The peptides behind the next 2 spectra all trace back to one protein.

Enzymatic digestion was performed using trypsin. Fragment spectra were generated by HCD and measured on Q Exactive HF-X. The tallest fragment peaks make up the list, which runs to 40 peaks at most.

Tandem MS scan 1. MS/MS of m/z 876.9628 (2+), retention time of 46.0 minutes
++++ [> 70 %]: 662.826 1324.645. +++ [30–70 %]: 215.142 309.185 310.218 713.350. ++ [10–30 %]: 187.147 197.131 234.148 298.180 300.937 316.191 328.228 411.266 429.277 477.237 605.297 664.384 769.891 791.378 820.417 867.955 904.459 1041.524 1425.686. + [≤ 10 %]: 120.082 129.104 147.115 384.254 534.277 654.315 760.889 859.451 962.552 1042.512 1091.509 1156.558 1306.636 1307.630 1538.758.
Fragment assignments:
147.115: y1 +K
234.148: y2 +S
477.237: y4 +NE
605.297: y5 +Q
791.378: y6 +W
904.459: y7 +L
1041.524: y8 +H
1156.558: y9 +D
1324.645: y11 +PA
662.826: y11(2+)
1425.686: y12 +T
713.350: y12(2+)
769.891: y13(2+) +L
820.417: y14(2+) +T
215.142: b2 +IT
328.228: b3 +L
429.277: b4 +T
129.104: y1-H2O
1306.636: y11-H2O
1307.630: y11-NH3
654.315: y11-NH3(2+)
760.889: y13-H2O(2+)
197.131: b2-H2O
310.218: b3-H2O
411.266: b4-H2O
187.147: a2
867.955: precursor-H2O(2+)
298.180: internal TLT-H2O
316.191: internal TLT
534.277: internal PADHL
Proposed peptide: ITLTPADHLWQNESK
Assignment confidence: high
Close rivals: nothing close

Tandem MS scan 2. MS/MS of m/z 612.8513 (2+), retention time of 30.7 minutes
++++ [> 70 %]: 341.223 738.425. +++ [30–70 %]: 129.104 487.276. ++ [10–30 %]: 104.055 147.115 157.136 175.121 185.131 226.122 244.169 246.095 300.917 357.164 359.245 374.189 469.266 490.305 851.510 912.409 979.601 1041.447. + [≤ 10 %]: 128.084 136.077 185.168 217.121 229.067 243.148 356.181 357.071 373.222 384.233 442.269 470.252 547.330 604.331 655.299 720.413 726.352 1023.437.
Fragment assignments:
147.115: y1 +K
244.169: y2 +P
341.223: y3 +P
442.269: y4 +T
738.425: y7 +PQA
851.510: y8 +L
979.601: y9 +K
490.305: y9(2+)
547.330: y10(2+) +N
246.095: b2 +MN
374.189: b3 +K
487.276: b4 +L
129.104: y1-H2O
720.413: y7-H2O
229.067: b2-NH3
356.181: b3-H2O
357.164: b3-NH3
469.266: b4-H2O
470.252: b4-NH3
604.331: precursor-NH3(2+)
226.122: internal PQ
243.148: internal NK
104.055: M immonium
Proposed peptide: MNKLPQATPPK
Assignment confidence: high
Close rivals: nothing close

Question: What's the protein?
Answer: MBL fold metallo-hydrolase (RAK27_00565, A0AAW9JRE9, Carnobacterium maltaromaticum).

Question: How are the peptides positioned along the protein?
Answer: MNKLPQATPPK (1-11), ITLTPADHLWQNESK (134-148).

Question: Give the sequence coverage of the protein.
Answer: The covered part amounts to 26 of 266 residues (10%).